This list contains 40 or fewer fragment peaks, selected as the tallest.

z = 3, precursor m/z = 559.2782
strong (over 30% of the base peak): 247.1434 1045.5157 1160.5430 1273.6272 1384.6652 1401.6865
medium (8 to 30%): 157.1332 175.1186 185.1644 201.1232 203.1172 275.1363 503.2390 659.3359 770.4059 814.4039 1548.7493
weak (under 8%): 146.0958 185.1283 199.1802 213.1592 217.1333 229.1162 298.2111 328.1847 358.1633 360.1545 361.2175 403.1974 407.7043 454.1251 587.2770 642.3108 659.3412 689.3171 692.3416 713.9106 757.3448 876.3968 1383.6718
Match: (+26.02)-TFQLDTAVDRPC(+57.02)AR
Assignment confidence: 0.70
Observed mass: 1674.813 Da
Fragment matches:
m/z 175.1186: y1
m/z 503.2390: y4
m/z 659.3412: y5
m/z 1045.5157: y9
m/z 1160.5430: y10
m/z 1273.6272: y11
m/z 1401.6865: y12
m/z 1548.7493: y13
m/z 275.1363: b2
m/z 403.1974: b3
m/z 642.3108: y5-NH3
m/z 757.3448: y6-NH3
m/z 1383.6718: y12-H2O
m/z 1384.6652: y12-NH3
m/z 692.3416: y12-H2O++
m/z 247.1434: a2
m/z 201.1232: internal-LD-CO
m/z 229.1162: internal-LD

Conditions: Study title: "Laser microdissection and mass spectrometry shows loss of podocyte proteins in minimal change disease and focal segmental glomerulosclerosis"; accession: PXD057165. Sample from Homo sapiens. The protease here was trypsin. Measurements were performed with Q Exactive as the instrument.